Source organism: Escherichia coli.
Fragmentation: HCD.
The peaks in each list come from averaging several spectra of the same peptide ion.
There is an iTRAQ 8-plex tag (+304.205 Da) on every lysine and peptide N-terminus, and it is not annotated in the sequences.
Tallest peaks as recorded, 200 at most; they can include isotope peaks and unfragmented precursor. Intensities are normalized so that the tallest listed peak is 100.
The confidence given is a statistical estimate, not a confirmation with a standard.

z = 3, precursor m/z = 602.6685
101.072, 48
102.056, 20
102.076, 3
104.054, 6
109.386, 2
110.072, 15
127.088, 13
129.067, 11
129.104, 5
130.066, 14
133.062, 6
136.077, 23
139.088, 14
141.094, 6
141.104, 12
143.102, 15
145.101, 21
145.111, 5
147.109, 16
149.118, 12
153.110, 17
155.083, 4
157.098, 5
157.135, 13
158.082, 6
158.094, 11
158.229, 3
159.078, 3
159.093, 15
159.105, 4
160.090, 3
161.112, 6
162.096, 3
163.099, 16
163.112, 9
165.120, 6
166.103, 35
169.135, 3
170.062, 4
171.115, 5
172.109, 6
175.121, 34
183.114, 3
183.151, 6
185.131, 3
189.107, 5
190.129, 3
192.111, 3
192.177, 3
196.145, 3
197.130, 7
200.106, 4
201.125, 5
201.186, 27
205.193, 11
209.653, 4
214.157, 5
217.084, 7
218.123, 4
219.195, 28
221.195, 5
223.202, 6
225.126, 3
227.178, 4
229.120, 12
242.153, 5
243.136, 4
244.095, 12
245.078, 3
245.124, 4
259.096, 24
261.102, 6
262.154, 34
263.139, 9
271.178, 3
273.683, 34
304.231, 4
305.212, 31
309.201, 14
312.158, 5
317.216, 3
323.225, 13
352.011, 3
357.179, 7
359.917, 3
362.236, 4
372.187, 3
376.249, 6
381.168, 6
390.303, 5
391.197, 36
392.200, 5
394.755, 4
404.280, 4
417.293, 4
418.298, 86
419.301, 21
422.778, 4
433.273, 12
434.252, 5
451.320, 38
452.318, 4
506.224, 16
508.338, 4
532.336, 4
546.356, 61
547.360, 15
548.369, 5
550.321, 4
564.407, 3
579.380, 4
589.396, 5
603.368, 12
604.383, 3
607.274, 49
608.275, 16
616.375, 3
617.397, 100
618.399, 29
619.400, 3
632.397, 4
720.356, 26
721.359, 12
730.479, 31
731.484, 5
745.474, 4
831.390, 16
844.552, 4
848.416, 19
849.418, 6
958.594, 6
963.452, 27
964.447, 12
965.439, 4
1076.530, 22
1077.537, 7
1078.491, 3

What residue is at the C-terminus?
Residue: arginine (R).

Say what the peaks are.
175.121 y(1) +R, 262.154 y(2) +S, 391.197 y(3) +E, 506.224 y(4) +D, 607.274 y(5) +T, 720.356 y(6) +L, 848.416 y(7) +Q, 963.452 y(8) +D, 1076.530 y(9) +L, 418.298 b(1) +I, 546.356 b(2) +Q, 617.397 b(3) +A, 730.479 b(4) +I, 958.594 b(6) +LD, 158.094 y(1)-NH3, 245.124 y(2)-NH3, 831.390 y(7)-NH3, 390.303 a(1), 589.396 a(3), 157.135 int AI-CO, 172.109 int QA-CO, 185.131 int AI, 200.106 int QA, 201.125 int LD-CO, 214.157 int QL-CO, 217.084 int TD, 227.178 int IL, 229.120 int LD, 242.153 int QL, 244.095 int DQ, 245.078 int DE, 357.179 int LDQ, 101.072 imm(Q), 102.056 imm(E), 305.212 tag ion, 102.076 imm(Q) 13C, 392.200 y(3) 13C, 419.301 b(1) 13C, 547.360 b(2) 13C, 548.369 b(2) 13C2, 608.275 y(5) 13C, 618.399 b(3) 13C, 619.400 b(3) 13C2, 721.359 y(6) 13C, 731.484 b(4) 13C, 849.418 y(7) 13C, 964.447 y(8) 13C, 965.439 y(8) 13C2, 1077.537 y(9) 13C

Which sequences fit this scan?
IQAILDQLTDESR
How sure: firm
Lower-ranked matches: none

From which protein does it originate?
Probable inner membrane protein Smp (ytjB, P0AGC7), residues 74 to 86.

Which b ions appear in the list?
b1, b2, b3, b4 and b6.